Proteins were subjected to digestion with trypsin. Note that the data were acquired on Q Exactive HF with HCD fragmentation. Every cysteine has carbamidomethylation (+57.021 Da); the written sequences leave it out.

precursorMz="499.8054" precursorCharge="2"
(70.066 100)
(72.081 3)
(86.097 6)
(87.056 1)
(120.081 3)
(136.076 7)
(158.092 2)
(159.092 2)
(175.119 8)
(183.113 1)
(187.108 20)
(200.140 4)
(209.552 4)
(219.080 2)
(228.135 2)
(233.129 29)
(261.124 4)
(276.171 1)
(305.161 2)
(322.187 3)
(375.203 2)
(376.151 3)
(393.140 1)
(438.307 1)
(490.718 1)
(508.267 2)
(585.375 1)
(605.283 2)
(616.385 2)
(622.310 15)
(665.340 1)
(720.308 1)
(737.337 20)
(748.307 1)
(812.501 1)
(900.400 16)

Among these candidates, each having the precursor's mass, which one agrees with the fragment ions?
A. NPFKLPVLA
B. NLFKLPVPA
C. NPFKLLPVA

The answer is B, NLFKLPVPA.

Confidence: 98%
Ion assignments: y2 at 187.108, b2 at 228.135, b3 at 375.203, b5 at 616.385, b7 at 812.501, a1 at 87.056, a2 at 200.140, int FK at 276.171, int KLPV at 438.307, imm(P) at 70.066, imm(V) at 72.081, imm(L/I) at 86.097, imm(F) at 120.081